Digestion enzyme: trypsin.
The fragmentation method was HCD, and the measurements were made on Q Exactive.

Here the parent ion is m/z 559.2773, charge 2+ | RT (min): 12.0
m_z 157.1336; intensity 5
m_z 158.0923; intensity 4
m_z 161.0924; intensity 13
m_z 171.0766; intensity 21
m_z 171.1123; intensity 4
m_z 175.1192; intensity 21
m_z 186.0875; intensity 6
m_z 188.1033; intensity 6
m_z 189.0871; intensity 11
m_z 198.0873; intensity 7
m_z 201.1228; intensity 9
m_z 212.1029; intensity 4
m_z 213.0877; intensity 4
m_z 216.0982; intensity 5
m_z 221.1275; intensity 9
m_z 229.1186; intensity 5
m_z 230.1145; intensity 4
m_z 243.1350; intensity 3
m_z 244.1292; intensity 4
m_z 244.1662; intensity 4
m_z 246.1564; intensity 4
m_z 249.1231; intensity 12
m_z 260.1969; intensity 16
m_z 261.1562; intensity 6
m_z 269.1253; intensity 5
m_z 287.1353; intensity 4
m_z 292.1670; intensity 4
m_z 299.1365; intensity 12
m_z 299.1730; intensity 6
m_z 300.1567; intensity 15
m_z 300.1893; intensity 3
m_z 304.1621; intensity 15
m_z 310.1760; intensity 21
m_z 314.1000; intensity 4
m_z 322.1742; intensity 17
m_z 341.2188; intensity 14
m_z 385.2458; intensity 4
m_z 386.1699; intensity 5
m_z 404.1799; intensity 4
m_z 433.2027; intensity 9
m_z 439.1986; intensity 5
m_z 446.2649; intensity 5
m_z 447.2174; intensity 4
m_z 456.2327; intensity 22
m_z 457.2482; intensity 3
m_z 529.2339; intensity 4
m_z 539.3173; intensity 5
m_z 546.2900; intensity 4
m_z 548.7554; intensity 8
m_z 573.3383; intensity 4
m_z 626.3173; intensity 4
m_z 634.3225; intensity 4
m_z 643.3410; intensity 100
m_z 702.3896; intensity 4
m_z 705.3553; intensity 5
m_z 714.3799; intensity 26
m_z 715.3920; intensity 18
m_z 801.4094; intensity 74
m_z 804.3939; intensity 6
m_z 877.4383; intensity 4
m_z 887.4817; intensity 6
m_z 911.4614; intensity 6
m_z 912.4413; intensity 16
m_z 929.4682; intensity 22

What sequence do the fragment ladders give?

Precursor m/z 559.2773 at 2+ works out to 1116.540 Da neutral mass.

y ladder from the C-terminus, baseline water + proton = 19.018:
y1 175.1192: +156.1014 = R
y2 304.1621: +129.0429 = E
y3 433.2027: +129.0406 = E
y4 546.2900: +113.0873 = L/I
y5 643.3410: +97.0510 = P
y6 714.3799: +71.0389 = A
y7 801.4094: +87.0295 = S
y8 929.4682: +128.0588 = Q
Intact peptide (MH+) less the final y ion: 188.08 = perhaps G + M, or S + T (order unknown)

b ions in order from the N-terminus, measured from a proton (1.007):
b2 189.0871: +188.0798 = perhaps G + M, or S + T (order unknown)
b4 404.1799: +215.0928 = perhaps N + T, or Q + S (order unknown)

These steps get as far as <188.0798>QSAPLEER, leaving the gaps open. I and L are not distinguished.

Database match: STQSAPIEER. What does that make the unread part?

188.0798 Da is ST, whose residues add up to 188.080.
Total: 1116.541 Da calculated, 1116.540 Da from the precursor.

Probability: 0.99
Peak annotations: 175.1192 y1; 304.1621 y2; 433.2027 y3; 546.2900 y4; 643.3410 y5; 322.1742 y5²⁺; 714.3799 y6; 801.4094 y7; 929.4682 y8; 189.0871 b2; 404.1799 b4; 158.0923 y1-NH3; 287.1353 y2-NH3; 626.3173 y5-NH3; 911.4614 y8-H2O; 912.4413 y8-NH3; 456.2327 y8-H2O²⁺; 171.0766 b2-H2O; 299.1365 b3-H2O; 386.1699 b4-H2O; 161.0924 a2; 188.1033 internal QS-CO; 198.0873 internal QS-H2O; 212.1029 internal TQ-H2O; 216.0982 internal QS; 230.1145 internal TQ; 243.1350 internal IE